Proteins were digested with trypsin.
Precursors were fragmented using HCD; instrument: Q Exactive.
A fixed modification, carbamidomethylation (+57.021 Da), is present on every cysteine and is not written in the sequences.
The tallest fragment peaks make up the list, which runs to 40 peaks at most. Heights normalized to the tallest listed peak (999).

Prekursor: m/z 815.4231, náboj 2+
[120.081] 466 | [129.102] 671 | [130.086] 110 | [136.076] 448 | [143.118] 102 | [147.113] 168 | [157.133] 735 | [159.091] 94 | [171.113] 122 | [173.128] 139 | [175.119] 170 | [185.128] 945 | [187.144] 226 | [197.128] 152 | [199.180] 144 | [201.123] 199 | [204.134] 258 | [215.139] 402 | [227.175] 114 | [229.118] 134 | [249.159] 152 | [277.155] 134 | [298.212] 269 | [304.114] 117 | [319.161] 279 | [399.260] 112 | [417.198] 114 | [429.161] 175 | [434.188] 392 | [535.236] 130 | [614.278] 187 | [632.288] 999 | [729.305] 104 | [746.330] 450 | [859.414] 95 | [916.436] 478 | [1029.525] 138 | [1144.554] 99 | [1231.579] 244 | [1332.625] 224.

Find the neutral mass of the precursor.
1628.832 Da, where the mass equals 2 times (m/z − 1.00728).

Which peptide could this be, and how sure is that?
AILTSDLGINPTN[+0.9840]DGK 98%

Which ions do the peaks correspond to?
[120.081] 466 [?] | [129.102] 671 [y1-H2O+] | [130.086] 110 [y1-NH3+] | [136.076] 448 [?] | [143.118] 102 [int LG-CO] | [147.113] 168 [y1+] | [157.133] 735 [a2+] | [159.091] 94 [?] | [171.113] 122 [int LG] | [173.128] 139 [?] | [175.119] 170 [?] | [185.128] 945 [b2+] | [187.144] 226 [int LT-CO] | [197.128] 152 [int LT-H2O] | [199.180] 144 [int IL-CO] | [201.123] 199 [int DL-CO] | [204.134] 258 [y2+] | [215.139] 402 [int LT] | [227.175] 114 [int IL] | [229.118] 134 [int DL] | [249.159] 152 [?] | [277.155] 134 [?] | [298.212] 269 [b3+] | [304.114] 117 [int TSD] | [319.161] 279 [y3+] | [399.260] 112 [b4+] | [417.198] 114 [int LTSD] | [429.161] 175 [int PTN[+0.9840]D] | [434.188] 392 [y4+] | [535.236] 130 [y5+] | [614.278] 187 [y6-H2O+] | [632.288] 999 [y6+] | [729.305] 104 [y7-NH3+] | [746.330] 450 [y7+] | [859.414] 95 [y8+] | [916.436] 478 [y9+] | [1029.525] 138 [y10+] | [1144.554] 99 [y11+] | [1231.579] 244 [y12+] | [1332.625] 224 [y13+].

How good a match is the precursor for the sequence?
Calculated m/z 815.4201 implies an error of +3.6 ppm.